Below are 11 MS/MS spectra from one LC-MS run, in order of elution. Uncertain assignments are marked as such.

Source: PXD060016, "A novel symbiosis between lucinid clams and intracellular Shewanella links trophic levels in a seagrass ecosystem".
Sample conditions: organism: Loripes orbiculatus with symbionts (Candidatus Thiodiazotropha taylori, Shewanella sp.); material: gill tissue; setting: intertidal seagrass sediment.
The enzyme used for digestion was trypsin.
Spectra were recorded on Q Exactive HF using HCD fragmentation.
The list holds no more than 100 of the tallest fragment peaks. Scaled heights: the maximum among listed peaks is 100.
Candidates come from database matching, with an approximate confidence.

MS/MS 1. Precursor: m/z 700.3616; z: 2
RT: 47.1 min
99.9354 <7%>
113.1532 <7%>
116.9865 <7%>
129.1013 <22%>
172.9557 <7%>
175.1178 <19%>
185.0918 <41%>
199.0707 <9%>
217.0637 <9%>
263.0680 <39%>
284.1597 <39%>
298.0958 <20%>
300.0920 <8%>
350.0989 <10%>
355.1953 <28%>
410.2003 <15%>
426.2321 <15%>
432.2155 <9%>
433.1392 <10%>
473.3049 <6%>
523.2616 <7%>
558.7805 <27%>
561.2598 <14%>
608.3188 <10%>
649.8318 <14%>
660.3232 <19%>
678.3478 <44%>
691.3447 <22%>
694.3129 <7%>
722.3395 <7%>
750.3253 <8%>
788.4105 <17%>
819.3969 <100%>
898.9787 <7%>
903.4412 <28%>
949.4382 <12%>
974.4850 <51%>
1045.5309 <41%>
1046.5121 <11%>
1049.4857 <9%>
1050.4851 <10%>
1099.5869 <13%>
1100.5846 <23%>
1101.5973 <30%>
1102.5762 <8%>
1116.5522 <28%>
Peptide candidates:
  [Delta:H(2)C(2)]-TGVAAADKVEAGER [0.70]
  something unlisted [0.30]
Precursor neutral mass: 1398.709 Da
Fragment matches:
y1+	175.1178
b2+	185.0918
b3+	284.1597
b4+	355.1953
b5+	426.2321
y4+	432.2155
y10++	523.2616
y11++	558.7805
y5+	561.2598
y12++	608.3188
y6+	660.3232
prec-H2O++	691.3447
y7+	788.4105
y8+	903.4412
y9+	974.4850
y10+	1045.5309
y11+	1116.5522

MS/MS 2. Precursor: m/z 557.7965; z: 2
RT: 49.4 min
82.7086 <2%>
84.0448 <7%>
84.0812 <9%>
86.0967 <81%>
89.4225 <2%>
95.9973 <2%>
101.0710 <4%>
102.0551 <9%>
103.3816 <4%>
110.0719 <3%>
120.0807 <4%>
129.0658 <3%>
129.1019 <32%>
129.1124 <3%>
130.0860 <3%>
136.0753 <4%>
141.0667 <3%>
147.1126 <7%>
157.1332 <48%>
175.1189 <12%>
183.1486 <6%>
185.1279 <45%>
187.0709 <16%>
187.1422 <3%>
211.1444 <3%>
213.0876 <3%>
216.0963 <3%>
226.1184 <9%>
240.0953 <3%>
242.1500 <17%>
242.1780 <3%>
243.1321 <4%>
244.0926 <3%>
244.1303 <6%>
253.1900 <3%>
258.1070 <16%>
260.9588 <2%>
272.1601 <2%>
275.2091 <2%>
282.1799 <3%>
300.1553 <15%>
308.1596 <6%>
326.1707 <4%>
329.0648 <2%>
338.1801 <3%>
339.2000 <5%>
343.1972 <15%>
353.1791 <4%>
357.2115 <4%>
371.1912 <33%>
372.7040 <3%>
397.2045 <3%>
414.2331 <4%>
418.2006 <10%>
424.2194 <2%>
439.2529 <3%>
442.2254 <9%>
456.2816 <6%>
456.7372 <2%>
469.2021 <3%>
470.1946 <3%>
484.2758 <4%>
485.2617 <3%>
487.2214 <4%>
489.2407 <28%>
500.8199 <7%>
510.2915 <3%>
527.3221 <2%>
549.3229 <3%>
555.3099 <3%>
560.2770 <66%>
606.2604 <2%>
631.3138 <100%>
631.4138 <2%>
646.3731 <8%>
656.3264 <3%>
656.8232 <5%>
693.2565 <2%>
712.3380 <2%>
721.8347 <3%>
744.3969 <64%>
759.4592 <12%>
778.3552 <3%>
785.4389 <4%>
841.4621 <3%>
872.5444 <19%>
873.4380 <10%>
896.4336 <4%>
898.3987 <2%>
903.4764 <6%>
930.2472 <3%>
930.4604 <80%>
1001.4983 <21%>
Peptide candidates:
  IAADLAAANQ[Deamidated]R [0.60]
  IAADLAAAN[Deamidated]QR [0.35]
Precursor neutral mass: 1113.578 Da
Fragment matches, assuming the first:
immonium L/I	86.0967
immonium R	129.1124
a2+	157.1332
y1+	175.1189
b2+	185.1279
AD internal	187.0709
NQ[Deamidated]-CO internal	216.0963
NQ[Deamidated] internal	244.0926
AAD internal	258.1070
ADL internal	300.1553
a4+	343.1972
b4-H2O+	353.1791
b4+	371.1912
y7++	372.7040
y3+	418.2006
a5+	456.2816
b5+	484.2758
y4+	489.2407
b6+	555.3099
y5+	560.2770
y6+	631.3138
y7+	744.3969
y9+	930.4604
y10+	1001.4983

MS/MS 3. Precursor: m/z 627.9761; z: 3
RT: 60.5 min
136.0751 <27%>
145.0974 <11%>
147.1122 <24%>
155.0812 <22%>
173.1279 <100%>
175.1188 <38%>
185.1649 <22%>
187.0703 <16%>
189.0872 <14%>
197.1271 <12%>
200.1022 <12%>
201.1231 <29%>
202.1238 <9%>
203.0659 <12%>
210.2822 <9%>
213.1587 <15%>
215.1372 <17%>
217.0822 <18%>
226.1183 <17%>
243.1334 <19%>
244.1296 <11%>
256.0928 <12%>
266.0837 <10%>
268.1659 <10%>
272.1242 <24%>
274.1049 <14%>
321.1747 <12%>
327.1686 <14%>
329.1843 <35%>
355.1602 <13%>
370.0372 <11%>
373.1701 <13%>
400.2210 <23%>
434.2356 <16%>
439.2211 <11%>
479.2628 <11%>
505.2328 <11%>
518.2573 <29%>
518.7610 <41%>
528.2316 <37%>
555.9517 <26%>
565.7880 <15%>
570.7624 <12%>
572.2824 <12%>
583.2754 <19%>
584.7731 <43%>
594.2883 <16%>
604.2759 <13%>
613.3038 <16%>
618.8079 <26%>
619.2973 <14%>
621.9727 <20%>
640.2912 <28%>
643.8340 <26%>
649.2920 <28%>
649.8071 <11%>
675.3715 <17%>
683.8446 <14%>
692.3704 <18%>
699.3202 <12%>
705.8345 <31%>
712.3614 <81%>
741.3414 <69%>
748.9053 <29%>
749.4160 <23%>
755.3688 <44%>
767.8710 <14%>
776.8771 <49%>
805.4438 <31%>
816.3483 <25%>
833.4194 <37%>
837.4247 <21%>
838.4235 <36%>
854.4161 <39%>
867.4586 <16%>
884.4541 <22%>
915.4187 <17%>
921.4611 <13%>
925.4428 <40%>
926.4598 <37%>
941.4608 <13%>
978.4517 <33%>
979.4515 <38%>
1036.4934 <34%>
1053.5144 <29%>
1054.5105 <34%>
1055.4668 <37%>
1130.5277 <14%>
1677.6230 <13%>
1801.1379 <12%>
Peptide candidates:
  TDLEHRPGWDQLATSR [0.99]
Calculated monoisotopic mass: 1880.9129 Da
Precursor neutral mass: 1880.906 Da
Fragment matches:
y1+	175.1188
a2+	189.0872
b2+	217.0822
y6-H2O++	329.1843
y4+	434.2356
y13+++	518.2573
y14+++	555.9517
y10++	565.7880
b10++	604.2759
prec-H2O+++	621.9727
y11++	643.8340
y6+	675.3715
y12++	712.3614
y13-H2O++	767.8710
y13++	776.8771
y14++	833.4194
b15++	854.4161
prec++	941.4608

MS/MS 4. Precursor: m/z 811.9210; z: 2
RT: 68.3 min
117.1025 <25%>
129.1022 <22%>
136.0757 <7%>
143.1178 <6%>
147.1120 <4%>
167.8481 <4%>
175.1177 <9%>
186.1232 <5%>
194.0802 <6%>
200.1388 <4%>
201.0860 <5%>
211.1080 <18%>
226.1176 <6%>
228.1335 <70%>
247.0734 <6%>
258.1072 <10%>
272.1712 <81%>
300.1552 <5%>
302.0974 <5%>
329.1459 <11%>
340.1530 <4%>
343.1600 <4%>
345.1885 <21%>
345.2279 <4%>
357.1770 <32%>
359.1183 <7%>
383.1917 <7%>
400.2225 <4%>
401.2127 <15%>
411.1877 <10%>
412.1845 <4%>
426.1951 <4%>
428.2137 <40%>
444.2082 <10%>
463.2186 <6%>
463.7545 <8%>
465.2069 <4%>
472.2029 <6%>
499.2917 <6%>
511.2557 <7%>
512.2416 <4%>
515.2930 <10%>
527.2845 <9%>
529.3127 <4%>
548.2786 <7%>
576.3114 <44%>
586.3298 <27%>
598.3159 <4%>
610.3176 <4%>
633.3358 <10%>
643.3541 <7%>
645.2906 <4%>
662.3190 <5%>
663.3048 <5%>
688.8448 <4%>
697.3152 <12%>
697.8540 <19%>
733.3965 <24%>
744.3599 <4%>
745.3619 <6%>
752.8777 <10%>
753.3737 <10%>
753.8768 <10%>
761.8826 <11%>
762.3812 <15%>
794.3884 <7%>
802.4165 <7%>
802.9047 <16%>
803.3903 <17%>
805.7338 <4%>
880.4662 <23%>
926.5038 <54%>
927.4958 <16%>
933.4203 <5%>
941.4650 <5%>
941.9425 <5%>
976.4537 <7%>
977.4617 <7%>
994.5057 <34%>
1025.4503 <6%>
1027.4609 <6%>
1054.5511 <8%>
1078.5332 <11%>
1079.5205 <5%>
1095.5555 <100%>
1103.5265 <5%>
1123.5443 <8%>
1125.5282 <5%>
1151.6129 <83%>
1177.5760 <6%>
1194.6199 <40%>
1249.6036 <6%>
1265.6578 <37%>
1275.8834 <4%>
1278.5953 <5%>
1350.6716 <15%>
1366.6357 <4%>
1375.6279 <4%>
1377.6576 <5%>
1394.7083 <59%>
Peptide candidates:
  VQEAVTNFFGKEPR isolated at M+1 [0.99]
Calculated monoisotopic mass: 1620.8260 Da
Precursor neutral mass: 1621.827 Da (M+1 peak)
Fragment matches:
y1+	175.1177
GK internal	186.1232
a2+	200.1388
EA internal	201.0860
b2-NH3+	211.1080
b2+	228.1335
QE internal	258.1072
y2+	272.1712
EAV internal	300.1552
QEA internal	329.1459
b3-NH3+	340.1530
b3+	357.1770
y3+	401.2127
b4-NH3+	411.1877
b4+	428.2137
b5+	527.2845
y4+	529.3127
y9++	548.2786
y5+	586.3298
b6-H2O+	610.3176
y11++	633.3358
y12-H2O++	688.8448
y12++	697.8540
y6+	733.3965
y13-H2O++	752.8777
y13-NH3++	753.3737
y13-NH3++ M+1	753.8768
y13++	761.8826
y13++ M+1	762.3812
prec-H2O++	802.4165
prec-NH3++	802.9047
y7+	880.4662
y8+	994.5057
y9-NH3+	1078.5332
y9+	1095.5555
y10+	1194.6199
y11+	1265.6578
b12+	1350.6716
y12-NH3+	1377.6576
y12+	1394.7083

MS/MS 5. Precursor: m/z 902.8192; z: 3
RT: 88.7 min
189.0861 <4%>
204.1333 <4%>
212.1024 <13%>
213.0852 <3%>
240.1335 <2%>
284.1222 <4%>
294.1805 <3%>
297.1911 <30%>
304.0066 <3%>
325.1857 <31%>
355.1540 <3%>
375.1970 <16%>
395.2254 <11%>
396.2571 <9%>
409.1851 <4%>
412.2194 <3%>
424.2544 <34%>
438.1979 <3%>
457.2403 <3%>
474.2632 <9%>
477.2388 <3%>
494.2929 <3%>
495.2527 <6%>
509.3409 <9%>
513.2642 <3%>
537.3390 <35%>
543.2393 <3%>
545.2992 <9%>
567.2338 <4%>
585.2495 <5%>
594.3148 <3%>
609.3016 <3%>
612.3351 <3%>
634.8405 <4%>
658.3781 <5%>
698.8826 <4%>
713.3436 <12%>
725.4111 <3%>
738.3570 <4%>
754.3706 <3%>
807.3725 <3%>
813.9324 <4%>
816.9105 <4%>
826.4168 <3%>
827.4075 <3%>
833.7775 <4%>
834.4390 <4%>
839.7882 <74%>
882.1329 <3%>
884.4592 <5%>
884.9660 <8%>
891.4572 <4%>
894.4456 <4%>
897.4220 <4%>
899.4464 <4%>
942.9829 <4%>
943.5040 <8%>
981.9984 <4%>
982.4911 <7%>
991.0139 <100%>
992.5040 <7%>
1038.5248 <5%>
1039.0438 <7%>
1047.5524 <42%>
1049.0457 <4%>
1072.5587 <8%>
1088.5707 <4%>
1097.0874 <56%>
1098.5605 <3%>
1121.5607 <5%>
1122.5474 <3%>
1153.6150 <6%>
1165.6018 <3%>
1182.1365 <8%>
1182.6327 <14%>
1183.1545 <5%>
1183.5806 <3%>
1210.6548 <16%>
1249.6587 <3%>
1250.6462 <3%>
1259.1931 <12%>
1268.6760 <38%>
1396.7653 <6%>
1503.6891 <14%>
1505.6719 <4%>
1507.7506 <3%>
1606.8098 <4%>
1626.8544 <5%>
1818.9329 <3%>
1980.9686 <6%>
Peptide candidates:
  TSPGGIVLPDAATEKPVEGEVLAVGNGK isolated at M+1 [0.99]
Calculated monoisotopic mass: 2704.4283 Da
Precursor neutral mass: 2705.436 Da (M+1 peak)
Fragment matches:
b2+	189.0861
y2+	204.1333
PGG internal	212.1024
PD internal	213.0852
PDA internal	284.1222
PGGI internal	325.1857
y4+	375.1970
PGGIV internal	424.2544
y5-NH3+	457.2403
y5+	474.2632
b6-H2O+	495.2527
b6+	513.2642
PGGIVL internal	537.3390
y6+	545.2992
PDAATE internal	585.2495
b7-H2O+	594.3148
b7+	612.3351
y13++	634.8405
y7+	658.3781
y14++	698.8826
b8+	725.4111
y16++	813.9324
y26+++	839.7882
y18++	884.9660
y10+	943.5040
y20-H2O++	981.9984
y20-NH3++	982.4911
y20++	991.0139
y21-NH3++	1039.0438
y21++	1047.5524
y11+	1072.5587
y22-NH3++	1088.5707
y22++	1097.0874
y23++	1153.6150
y24++	1182.1365
y24++ M+1	1182.6327
y25++	1210.6548
y26-NH3++	1250.6462
y26++	1259.1931
y13+	1268.6760
y14+	1396.7653
y16+	1626.8544

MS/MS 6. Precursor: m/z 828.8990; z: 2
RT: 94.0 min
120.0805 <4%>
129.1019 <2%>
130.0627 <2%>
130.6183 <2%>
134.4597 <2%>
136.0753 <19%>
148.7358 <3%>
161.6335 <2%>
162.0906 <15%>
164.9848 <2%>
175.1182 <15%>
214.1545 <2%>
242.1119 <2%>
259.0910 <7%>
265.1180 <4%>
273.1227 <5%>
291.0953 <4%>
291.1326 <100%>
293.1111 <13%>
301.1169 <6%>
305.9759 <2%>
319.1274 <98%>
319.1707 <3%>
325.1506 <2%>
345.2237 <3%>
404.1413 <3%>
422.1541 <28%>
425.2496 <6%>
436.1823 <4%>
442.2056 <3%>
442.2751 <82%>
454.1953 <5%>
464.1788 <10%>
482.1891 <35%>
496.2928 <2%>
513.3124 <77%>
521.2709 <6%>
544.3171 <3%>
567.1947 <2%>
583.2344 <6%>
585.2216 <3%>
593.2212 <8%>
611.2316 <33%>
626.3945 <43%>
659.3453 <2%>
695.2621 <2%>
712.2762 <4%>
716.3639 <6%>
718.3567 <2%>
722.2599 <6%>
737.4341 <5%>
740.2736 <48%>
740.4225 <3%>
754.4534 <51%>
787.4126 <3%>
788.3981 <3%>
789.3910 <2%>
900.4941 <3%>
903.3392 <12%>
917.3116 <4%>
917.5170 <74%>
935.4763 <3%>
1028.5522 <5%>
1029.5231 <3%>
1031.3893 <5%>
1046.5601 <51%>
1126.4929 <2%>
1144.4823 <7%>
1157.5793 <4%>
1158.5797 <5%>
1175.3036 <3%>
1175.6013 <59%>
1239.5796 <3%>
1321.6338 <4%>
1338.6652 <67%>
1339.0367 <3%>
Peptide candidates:
  [Delta:H(2)C(2)]-EYYEEYQIAPAVR [0.90]
Calculated monoisotopic mass: 1655.7831 Da
Precursor neutral mass: 1655.783 Da
Fragment matches:
immonium Y	136.0753
y1+	175.1182
EE internal	259.0910
YE-CO internal	265.1180
a2+	291.1326
YE internal	293.1111
b2-H2O+	301.1169
b2+	319.1274
y3+	345.2237
YEE-H2O internal	404.1413
YEE internal	422.1541
y4-NH3+	425.2496
y4+	442.2751
a3+	454.1953
b3-H2O+	464.1788
b3+	482.1891
y5+	513.3124
a4+	583.2344
b4-H2O+	593.2212
b4+	611.2316
y6+	626.3945
a5+	712.2762
b5-H2O+	722.2599
y7-NH3+	737.4341
b5+	740.2736
y7+	754.4534
y8-NH3+	900.4941
b6+	903.3392
y8+	917.5170
y9-H2O+	1028.5522
y9-NH3+	1029.5231
b7+	1031.3893
y9+	1046.5601
b8+	1144.4823
y10-H2O+	1157.5793
y10-NH3+	1158.5797
y10+	1175.6013
y11-NH3+	1321.6338
y11+	1338.6652

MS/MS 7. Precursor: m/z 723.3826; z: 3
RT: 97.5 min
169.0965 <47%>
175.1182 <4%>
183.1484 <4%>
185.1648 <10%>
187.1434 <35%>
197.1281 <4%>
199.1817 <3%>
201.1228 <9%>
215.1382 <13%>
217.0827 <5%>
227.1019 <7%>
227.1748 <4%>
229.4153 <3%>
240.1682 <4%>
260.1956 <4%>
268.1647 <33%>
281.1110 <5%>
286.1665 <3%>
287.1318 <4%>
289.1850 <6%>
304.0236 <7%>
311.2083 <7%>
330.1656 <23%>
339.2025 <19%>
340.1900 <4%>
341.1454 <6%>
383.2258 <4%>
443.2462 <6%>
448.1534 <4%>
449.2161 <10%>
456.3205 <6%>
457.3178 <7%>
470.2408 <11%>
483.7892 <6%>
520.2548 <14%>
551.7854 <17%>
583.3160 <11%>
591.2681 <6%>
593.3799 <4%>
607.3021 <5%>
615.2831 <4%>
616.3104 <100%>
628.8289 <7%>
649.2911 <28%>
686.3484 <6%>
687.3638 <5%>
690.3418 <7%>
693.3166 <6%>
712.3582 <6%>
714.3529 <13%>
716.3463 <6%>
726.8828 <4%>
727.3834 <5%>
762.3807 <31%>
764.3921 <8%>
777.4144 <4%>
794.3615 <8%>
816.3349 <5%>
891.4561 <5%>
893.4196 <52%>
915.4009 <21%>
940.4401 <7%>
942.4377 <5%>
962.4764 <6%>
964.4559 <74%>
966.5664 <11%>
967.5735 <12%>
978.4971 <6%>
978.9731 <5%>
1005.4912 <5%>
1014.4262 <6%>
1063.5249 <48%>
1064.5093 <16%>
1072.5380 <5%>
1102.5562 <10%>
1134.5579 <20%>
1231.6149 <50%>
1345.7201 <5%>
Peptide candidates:
  MPIESGVPEMEPYLHPVLK isolated at M+2 [0.30]
  something unlisted [0.70]
Precursor neutral mass: 2167.126 Da (M+2 peak)
Fragment matches:
y2+	260.1956
y4+	456.3205
y8++	483.7892
y5+	593.3799
b6+	615.2831
b7+	714.3529
y12++	726.8828
y12++ M+1	727.3834
b9+	940.4401
y8+	966.5664
y8+ M+1	967.5735

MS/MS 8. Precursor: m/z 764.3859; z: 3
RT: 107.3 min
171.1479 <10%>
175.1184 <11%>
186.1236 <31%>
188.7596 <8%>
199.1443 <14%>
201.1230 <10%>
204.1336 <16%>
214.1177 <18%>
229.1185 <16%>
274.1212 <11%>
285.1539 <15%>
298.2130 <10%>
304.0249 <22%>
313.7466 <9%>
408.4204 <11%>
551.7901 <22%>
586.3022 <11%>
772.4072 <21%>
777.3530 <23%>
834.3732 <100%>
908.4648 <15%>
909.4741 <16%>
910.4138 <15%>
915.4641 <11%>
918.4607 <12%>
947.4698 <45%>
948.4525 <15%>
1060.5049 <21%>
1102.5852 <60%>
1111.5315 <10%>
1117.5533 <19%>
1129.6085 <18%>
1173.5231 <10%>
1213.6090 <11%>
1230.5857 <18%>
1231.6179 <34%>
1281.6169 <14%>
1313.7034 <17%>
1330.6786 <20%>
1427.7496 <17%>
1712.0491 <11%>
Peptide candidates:
  MAAALQAMTGNIGILGGC[Carbamidomethyl]AEGVGK isolated at M+1 [0.90]
Calculated monoisotopic mass: 2289.1279 Da
Precursor neutral mass: 2290.136 Da (M+1 peak)
Fragment matches:
y2-H2O+	186.1236
y2+	204.1336
AAA internal	214.1177
b3+	274.1212
GNI internal	285.1539
b6+	586.3022
y8+	777.3530
y9+	834.3732
y10+	947.4698
b11+	1060.5049
y12+	1117.5533
y13-NH3+	1213.6090
b13+	1230.5857

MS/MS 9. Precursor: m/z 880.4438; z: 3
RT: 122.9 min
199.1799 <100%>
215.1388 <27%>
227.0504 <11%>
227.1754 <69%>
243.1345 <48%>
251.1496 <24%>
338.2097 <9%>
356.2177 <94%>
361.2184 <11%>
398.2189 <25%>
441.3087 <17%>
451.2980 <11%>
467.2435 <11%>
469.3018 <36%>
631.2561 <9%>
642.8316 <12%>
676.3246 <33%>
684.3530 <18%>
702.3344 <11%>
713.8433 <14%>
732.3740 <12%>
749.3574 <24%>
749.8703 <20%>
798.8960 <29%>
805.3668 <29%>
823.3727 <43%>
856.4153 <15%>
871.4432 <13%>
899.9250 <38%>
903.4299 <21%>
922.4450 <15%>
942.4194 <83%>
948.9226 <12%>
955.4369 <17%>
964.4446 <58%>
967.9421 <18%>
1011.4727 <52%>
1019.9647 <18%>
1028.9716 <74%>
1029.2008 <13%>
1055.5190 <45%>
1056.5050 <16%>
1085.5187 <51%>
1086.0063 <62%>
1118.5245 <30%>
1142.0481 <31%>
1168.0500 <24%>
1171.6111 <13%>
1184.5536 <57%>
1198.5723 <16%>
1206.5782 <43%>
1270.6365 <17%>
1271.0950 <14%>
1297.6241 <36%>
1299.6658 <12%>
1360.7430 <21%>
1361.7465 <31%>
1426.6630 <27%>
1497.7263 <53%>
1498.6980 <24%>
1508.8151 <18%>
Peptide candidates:
  LIELLEESDVAEIEIHEGEESVR isolated at M+1 [0.99]
Calculated monoisotopic mass: 2637.3021 Da
Precursor neutral mass: 2638.310 Da (M+1 peak)
Fragment matches:
a2+	199.1799
IE-CO internal	215.1388
b2+	227.1754
IE internal	243.1345
IH internal	251.1496
b3-H2O+	338.2097
b3+	356.2177
y3+	361.2184
a4+	441.3087
b4-H2O+	451.2980
b4+	469.3018
y6+	676.3246
y12++	713.8433
y13++	749.3574
y14++	798.8960
y7+	805.3668
y15++	856.4153
y16++	899.9250
y8+	942.4194
y17-H2O++	955.4369
y17++	964.4446
y18-H2O++	1019.9647
y18++	1028.9716
y9+	1055.5190
y19++	1085.5187
y20++	1142.0481
y10+	1184.5536
y21++	1206.5782
y11+	1297.6241
y12+	1426.6630
y13+	1497.7263

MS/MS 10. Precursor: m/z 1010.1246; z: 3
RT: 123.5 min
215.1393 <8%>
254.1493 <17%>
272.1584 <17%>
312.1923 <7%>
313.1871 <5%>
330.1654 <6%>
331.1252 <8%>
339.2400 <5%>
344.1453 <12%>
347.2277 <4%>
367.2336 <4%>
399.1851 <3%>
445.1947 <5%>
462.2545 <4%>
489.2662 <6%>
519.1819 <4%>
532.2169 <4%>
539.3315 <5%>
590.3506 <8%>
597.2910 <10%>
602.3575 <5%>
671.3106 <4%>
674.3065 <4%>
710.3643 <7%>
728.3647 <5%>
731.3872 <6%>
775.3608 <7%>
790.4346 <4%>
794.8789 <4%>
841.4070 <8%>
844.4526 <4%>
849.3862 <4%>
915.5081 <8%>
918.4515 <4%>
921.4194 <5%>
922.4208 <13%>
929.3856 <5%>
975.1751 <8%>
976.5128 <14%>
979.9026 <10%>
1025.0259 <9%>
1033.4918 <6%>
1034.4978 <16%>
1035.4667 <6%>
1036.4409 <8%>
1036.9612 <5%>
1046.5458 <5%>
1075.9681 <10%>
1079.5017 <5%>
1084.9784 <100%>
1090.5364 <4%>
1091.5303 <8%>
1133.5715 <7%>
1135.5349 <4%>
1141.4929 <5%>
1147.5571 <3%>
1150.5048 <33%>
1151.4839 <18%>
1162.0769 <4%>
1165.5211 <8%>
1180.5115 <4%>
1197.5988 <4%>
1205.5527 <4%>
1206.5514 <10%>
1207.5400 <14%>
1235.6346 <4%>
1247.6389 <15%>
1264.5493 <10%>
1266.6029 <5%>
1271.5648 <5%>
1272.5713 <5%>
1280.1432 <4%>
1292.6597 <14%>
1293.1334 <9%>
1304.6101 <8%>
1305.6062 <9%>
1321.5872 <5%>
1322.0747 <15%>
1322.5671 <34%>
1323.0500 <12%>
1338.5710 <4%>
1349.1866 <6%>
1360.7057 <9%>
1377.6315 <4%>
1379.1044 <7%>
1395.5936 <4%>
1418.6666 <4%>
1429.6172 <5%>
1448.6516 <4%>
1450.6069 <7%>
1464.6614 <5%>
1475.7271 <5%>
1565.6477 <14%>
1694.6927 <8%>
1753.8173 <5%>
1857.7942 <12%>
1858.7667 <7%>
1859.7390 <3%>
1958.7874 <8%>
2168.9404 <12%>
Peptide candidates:
  GLTLDDLMPLTYEDEDDDWAEKDSIK isolated at M+1 [0.99]
Calculated monoisotopic mass: 3026.3590 Da
Precursor neutral mass: 3027.352 Da (M+1 peak)
Fragment matches:
LT internal	215.1393
b3-H2O+	254.1493
b3+	272.1584
PLT internal	312.1923
TLD internal	330.1654
LDD internal	344.1453
y3+	347.2277
b4-H2O+	367.2336
TLDD internal	445.1947
y4+	462.2545
y5+	590.3506
b6-H2O+	597.2910
b7-H2O+	710.3643
y7+	790.4346
b8-H2O+	841.4070
y15++	929.3856
y8+	976.5128
y16++	979.9026
y17++	1036.4409
y18-H2O++	1075.9681
y18++	1084.9784
y9+	1091.5303
y19-H2O++	1141.4929
y19++	1150.5048
y10+	1206.5514
y21++	1264.5493
y11+	1321.5872
y22++	1322.0747
y22++ M+1	1322.5671
y12+	1450.6069
y13+	1565.6477
y14+	1694.6927
y15+	1857.7942
y16+	1958.7874
y18+	2168.9404

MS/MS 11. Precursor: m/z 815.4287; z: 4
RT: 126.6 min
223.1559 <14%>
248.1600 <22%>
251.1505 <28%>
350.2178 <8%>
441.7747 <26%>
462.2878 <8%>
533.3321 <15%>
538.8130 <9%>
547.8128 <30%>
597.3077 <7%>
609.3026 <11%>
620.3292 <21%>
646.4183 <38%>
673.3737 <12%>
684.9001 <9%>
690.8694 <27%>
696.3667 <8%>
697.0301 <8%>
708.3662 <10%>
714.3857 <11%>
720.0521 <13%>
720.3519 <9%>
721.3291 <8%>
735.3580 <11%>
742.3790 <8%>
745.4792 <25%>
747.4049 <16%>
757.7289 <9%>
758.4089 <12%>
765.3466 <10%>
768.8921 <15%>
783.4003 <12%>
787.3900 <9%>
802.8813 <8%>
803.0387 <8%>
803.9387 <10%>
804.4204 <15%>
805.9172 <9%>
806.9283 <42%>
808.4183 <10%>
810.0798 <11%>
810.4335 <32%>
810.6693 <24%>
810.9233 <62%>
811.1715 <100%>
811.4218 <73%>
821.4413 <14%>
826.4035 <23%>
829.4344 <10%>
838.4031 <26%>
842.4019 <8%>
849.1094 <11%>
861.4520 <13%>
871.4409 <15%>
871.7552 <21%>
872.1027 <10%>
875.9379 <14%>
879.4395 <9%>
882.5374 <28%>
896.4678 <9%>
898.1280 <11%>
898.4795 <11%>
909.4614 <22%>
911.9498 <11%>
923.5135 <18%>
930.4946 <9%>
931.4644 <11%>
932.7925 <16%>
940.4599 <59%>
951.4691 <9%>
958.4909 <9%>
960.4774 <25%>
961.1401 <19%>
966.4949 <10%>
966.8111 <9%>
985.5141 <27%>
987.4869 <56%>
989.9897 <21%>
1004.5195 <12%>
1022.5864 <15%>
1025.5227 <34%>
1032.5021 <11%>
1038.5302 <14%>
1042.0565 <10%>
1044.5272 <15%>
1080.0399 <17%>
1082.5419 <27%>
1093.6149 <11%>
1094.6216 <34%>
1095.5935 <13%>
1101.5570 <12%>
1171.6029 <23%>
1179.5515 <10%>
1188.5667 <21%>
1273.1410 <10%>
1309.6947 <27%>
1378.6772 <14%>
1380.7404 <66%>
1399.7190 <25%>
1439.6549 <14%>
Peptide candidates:
  KGPGQVFASDIALDHDVEVANPDHVIATLTK isolated at M+1 [0.95]
Calculated monoisotopic mass: 3256.6728 Da
Precursor neutral mass: 3257.686 Da (M+1 peak)
Fragment matches:
y2+	248.1600
HVI internal	350.2178
y8++	441.7747
y4+	462.2878
y5+	533.3321
y10-H2O++	538.8130
y10++	547.8128
y17+++	620.3292
y6+	646.4183
y19+++	696.3667
b7+	714.3857
y20+++	720.0521
y7+	745.4792
y21+++	757.7289
b15++	768.8921
y15++	803.9387
prec-H2O++++	810.6693
prec-NH3++++	810.9233
prec-NH3++++ M+1	811.1715
prec-NH3++++ M+2	811.4218
b16++	826.4035
b24+++	838.4031
y16++	861.4520
b25+++	871.4409
b17++	875.9379
y8+	882.5374
b18-H2O++	931.4644
b27+++	932.7925
b18++	940.4599
b28+++	966.4949
b10+	987.4869
b19++	989.9897
b20++	1025.5227
b21++	1082.5419
y10+	1094.6216
b12+	1171.6029
b23-H2O++	1179.5515
b23++	1188.5667
b14+	1399.7190